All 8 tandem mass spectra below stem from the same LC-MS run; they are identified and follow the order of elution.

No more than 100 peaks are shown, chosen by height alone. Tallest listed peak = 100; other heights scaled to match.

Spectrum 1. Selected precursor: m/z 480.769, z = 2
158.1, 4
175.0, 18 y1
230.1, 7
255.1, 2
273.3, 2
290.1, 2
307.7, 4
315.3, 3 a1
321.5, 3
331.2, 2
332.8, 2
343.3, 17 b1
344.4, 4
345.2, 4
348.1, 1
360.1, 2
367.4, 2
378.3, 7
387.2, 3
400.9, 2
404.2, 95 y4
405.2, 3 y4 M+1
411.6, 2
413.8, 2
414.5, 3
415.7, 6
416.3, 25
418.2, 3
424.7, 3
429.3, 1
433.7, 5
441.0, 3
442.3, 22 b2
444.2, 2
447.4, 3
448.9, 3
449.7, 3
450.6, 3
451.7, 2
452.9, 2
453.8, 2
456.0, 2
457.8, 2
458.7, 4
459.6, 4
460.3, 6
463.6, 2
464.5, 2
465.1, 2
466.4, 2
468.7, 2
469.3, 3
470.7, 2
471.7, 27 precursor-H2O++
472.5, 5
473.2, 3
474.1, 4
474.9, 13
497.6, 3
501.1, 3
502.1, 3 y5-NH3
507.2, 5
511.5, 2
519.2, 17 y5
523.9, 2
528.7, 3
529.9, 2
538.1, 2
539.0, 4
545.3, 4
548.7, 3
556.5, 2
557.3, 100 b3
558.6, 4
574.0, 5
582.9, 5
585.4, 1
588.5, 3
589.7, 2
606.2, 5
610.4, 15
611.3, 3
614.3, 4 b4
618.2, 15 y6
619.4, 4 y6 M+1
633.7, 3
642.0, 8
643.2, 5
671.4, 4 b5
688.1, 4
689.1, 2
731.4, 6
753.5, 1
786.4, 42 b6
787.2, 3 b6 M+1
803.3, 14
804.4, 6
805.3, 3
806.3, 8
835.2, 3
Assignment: (+229.16)-LVN(+0.98)GGDR
Assignment confidence: 0.99
PTMs: a TMT 6/10/11-plex tag on the N-terminus and deamidation on N3
Source protein: Scavenger receptor cysteine-rich domain-containing protein DMBT1 (DMBT1, Q9UGM3)
Precursor neutral mass: 959.523 Da

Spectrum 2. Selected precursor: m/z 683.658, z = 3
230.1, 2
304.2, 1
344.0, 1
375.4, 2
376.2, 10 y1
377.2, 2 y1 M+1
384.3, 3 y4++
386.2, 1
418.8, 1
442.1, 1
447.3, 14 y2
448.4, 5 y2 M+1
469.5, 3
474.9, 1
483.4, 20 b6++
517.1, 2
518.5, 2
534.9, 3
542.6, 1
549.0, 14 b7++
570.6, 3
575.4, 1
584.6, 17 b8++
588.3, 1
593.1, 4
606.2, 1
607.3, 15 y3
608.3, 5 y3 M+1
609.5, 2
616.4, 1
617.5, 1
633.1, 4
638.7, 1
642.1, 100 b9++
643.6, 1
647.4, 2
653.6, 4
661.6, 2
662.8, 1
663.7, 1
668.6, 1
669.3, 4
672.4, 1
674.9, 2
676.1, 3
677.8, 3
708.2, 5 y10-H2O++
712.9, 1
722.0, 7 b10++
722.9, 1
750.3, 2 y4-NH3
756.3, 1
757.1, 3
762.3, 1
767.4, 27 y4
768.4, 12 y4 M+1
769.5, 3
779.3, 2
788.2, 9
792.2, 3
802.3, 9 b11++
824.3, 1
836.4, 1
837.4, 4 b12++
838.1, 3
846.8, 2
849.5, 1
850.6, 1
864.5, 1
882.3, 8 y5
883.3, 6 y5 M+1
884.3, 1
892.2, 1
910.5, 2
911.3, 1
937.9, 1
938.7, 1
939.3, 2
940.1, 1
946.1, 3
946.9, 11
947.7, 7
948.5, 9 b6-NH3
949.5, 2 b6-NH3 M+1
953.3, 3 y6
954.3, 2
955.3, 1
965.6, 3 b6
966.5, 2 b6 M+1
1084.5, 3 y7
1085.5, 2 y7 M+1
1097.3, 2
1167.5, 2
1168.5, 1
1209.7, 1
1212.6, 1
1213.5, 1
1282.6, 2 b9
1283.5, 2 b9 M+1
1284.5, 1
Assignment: (+229.16)-RETYGEMADC(+57.02)C(+57.02)AK(+229.16)
Assignment confidence: 0.99
PTMs: a TMT 6/10/11-plex tag on the N-terminus, carbamidomethylation on C10, carbamidomethylation on C11 and a TMT 6/10/11-plex tag on K13
Source protein: Albumin (ALB, P02768)
Precursor neutral mass: 2047.952 Da

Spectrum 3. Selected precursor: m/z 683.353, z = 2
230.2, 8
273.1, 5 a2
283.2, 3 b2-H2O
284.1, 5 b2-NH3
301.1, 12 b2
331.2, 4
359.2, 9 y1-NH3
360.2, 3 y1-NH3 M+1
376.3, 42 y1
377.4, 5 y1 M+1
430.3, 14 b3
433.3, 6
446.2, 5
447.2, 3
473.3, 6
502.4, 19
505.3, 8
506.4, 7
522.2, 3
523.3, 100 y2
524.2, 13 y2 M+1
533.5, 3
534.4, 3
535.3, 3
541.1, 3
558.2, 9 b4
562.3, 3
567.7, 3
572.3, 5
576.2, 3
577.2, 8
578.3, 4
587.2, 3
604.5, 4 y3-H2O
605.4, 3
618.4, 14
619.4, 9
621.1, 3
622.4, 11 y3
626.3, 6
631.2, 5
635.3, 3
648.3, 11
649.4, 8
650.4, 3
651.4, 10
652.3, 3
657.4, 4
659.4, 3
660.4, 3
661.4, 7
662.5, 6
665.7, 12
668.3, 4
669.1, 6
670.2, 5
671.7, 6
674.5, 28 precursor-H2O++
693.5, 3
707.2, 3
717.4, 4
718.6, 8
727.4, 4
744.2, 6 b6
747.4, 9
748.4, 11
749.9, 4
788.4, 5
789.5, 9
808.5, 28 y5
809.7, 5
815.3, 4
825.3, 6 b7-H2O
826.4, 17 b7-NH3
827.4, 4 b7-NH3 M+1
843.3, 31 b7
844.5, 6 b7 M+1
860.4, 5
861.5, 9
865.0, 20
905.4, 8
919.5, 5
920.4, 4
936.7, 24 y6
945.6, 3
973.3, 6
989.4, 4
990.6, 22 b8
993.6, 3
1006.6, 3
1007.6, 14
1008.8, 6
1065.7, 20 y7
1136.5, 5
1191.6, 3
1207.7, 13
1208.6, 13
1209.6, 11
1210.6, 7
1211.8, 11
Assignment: NWEQEGVFK(+229.16)
Assignment confidence: 0.99
PTMs: a TMT 6/10/11-plex tag on K9
Source protein: Mucin-5B (MUC5B, Q9HC84)
Precursor neutral mass: 1364.691 Da

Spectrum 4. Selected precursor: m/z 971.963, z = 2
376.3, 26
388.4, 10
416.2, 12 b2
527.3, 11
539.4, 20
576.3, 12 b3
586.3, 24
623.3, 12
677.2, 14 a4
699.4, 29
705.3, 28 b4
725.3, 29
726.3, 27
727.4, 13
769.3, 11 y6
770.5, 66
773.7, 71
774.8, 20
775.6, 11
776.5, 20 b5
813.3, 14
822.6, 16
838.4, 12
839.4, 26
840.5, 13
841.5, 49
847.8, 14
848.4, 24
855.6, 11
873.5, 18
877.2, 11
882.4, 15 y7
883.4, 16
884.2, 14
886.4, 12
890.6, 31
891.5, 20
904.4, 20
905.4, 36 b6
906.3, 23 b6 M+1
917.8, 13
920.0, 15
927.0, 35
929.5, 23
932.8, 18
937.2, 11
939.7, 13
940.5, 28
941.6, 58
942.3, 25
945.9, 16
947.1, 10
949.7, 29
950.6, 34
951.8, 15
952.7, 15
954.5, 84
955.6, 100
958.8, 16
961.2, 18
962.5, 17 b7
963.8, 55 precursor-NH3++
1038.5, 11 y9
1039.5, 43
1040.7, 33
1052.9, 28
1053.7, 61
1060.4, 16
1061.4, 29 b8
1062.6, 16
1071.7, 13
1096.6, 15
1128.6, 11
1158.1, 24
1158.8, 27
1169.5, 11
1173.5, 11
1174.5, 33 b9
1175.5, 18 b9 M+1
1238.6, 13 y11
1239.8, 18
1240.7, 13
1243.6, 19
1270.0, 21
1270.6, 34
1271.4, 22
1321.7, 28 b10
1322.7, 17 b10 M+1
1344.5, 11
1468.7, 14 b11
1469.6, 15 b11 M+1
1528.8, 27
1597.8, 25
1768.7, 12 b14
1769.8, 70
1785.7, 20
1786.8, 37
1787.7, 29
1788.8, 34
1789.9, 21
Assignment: (+229.16)-GEC(+57.02)Q(+0.98)AEGVLFFQGDR
Assignment confidence: 0.85
PTMs: a TMT 6/10/11-plex tag on the N-terminus, carbamidomethylation on C3 and deamidation on Q4
Source protein: Hemopexin (HPX, P02790)
Precursor neutral mass: 1941.911 Da

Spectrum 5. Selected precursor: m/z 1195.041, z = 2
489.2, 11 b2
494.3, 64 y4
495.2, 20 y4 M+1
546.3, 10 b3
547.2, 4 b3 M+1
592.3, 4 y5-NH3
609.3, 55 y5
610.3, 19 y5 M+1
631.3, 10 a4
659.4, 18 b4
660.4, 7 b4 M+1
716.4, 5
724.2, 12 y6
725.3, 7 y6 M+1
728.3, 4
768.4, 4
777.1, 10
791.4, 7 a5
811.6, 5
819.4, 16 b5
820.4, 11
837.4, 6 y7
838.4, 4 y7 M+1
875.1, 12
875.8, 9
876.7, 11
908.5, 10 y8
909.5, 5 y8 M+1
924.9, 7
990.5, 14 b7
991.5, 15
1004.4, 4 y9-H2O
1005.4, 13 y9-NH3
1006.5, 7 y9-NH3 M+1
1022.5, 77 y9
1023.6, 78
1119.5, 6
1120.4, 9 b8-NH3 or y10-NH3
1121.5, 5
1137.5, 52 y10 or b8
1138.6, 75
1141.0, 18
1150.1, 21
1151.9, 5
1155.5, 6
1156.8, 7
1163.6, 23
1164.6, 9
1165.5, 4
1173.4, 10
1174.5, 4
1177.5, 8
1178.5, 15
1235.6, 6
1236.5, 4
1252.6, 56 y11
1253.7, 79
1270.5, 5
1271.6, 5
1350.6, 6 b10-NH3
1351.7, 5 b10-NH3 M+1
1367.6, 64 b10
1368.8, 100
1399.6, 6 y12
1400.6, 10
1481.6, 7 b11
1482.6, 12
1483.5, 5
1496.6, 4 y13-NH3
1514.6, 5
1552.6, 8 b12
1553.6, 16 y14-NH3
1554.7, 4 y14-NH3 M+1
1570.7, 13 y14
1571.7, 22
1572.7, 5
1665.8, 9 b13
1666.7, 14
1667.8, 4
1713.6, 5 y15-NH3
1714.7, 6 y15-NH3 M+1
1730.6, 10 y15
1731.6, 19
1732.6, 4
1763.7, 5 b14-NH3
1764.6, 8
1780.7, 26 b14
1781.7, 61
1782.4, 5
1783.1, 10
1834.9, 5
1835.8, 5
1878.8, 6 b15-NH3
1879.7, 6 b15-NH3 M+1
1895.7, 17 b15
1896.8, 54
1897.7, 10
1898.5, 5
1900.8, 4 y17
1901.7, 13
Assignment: (+229.16)-VC(+57.02)GLC(+57.02)GNFDDNAIN(+0.98)DFATR
Assignment confidence: 0.99
PTMs: a TMT 6/10/11-plex tag on the N-terminus, carbamidomethylation on C2, carbamidomethylation on C5 and deamidation on N14
Source protein: Mucin-5B (MUC5B, Q9HC84)
Precursor neutral mass: 2388.067 Da

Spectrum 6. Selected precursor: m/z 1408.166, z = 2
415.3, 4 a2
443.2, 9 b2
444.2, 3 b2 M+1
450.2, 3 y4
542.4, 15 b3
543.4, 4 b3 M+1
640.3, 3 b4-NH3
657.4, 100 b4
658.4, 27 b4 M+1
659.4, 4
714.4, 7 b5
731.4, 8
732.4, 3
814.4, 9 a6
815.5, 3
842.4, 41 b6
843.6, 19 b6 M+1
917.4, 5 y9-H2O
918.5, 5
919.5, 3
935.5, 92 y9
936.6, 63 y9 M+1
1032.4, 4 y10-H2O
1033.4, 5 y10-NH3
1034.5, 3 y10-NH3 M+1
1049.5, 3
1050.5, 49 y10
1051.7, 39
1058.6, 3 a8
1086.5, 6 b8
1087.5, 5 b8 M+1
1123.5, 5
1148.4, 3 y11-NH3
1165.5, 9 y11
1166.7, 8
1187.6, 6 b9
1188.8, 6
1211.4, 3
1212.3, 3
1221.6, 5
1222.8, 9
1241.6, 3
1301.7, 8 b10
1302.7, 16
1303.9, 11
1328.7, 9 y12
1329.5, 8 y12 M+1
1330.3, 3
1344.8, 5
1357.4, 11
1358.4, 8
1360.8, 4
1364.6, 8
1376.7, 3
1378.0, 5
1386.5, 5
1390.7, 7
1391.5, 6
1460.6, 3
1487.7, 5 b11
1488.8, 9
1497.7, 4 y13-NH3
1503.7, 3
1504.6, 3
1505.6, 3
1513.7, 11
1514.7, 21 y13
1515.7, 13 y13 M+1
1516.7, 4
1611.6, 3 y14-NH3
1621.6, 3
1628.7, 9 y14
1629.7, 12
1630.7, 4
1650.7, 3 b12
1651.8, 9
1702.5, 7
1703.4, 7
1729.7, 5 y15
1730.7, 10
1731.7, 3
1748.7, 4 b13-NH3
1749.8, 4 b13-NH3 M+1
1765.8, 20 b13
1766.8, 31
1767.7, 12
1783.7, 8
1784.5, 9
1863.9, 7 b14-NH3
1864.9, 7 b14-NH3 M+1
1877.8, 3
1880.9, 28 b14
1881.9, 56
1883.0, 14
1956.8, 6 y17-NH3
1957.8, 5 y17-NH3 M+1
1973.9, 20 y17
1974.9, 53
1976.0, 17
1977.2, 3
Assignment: (+229.16)-NVVDGQPFTNWYDN(+0.98)GSNQVAFGR
Assignment confidence: 0.99
PTMs: a TMT 6/10/11-plex tag on the N-terminus and deamidation on N14
Precursor neutral mass: 2814.317 Da

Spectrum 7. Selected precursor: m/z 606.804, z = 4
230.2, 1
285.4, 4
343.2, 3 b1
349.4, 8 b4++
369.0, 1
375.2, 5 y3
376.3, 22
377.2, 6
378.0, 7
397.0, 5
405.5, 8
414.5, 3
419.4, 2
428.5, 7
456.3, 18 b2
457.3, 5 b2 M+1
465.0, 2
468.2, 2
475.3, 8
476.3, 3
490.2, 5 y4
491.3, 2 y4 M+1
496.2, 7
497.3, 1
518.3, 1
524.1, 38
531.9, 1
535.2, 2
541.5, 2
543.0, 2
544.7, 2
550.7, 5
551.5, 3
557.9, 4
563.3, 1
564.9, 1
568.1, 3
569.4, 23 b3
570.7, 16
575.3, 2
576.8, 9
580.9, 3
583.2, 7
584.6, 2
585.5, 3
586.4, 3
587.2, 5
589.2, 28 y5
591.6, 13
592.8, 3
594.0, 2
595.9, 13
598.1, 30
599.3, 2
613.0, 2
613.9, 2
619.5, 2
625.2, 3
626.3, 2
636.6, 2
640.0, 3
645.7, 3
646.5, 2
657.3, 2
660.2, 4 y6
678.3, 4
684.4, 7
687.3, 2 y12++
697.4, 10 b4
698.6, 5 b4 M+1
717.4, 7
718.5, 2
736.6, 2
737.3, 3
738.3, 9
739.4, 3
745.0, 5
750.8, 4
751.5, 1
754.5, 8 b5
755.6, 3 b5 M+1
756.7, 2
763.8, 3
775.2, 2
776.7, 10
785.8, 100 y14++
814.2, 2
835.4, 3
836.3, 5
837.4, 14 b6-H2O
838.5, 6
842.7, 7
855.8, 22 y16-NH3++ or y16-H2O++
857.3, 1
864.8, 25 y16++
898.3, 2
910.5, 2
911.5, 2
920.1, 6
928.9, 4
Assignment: (+229.16)-ILLQGTPVAQMTEDAVDAER with a calcium ion in place of two protons (+37.947 Da); the site is not settled
Assignment confidence: 0.90
Source protein: Complement C3 (C3, P01024)
Precursor neutral mass: 2423.187 Da

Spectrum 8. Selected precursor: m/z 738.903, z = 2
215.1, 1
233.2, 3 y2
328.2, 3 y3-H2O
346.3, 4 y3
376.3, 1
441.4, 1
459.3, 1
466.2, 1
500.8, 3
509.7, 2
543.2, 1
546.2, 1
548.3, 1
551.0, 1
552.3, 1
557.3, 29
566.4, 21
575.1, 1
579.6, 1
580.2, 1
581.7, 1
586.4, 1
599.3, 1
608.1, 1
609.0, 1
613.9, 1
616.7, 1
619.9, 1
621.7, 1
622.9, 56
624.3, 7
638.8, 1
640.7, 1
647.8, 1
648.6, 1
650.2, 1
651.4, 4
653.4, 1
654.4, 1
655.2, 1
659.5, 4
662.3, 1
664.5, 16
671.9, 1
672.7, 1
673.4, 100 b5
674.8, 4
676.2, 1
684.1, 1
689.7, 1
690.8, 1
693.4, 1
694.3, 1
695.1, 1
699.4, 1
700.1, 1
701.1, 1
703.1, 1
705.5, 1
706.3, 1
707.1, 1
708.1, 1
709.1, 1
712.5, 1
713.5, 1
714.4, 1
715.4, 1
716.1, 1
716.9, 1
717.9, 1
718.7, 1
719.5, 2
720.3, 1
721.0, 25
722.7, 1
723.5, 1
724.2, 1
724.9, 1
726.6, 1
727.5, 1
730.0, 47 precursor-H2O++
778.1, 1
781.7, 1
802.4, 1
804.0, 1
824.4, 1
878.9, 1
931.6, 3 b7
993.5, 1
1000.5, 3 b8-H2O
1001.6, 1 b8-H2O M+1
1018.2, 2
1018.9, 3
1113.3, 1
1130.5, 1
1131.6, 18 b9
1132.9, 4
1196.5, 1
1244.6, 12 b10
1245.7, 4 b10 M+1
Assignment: (+229.16)-GLGTDEESILTL
Assignment confidence: 0.90
PTMs: a TMT 6/10/11-plex tag on the N-terminus
Source protein: Annexin A5 (ANXA5, P08758)
Precursor neutral mass: 1475.791 Da

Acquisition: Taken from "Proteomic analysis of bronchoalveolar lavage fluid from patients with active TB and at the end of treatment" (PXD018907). Organism of origin: Homo sapiens. Exploratory study of the host proteome in bronchoalveolar lavage fluid supernatant from tuberculosis patients, comparing active pretreatment TB cases with clinically cured patients at the end of standard 6-month therapy (one of whom later relapsed). All ten patient samples were multiplexed in a single TMT 10-plex set and fractionated into 10 fractions before LC-MS. BALF supernatant filtered, concentrated, albumin/IgG depleted, acetone precipitated, FASP trypsin digestion, TMT 10-plex labelling, pooled, C18 StageTip high-pH fractionation (10 fractions); nanoLC C18, Orbitrap Fusion Lumos, positive DDA SPS-MS3. Conditions of this sample: material: bronchoalveolar lavage fluid supernatant; mixed groups: active TB pretreatment and end of treatment in one TMT set; extract: albumin and IgG depleted, C18 StageTip fractionated peptides; fraction: fraction 3. Digestion: trypsin. The instrument was Orbitrap Fusion Lumos, and the fragmentation method was CID. Fragment masses are of low resolution, good to about 0.5 m/z.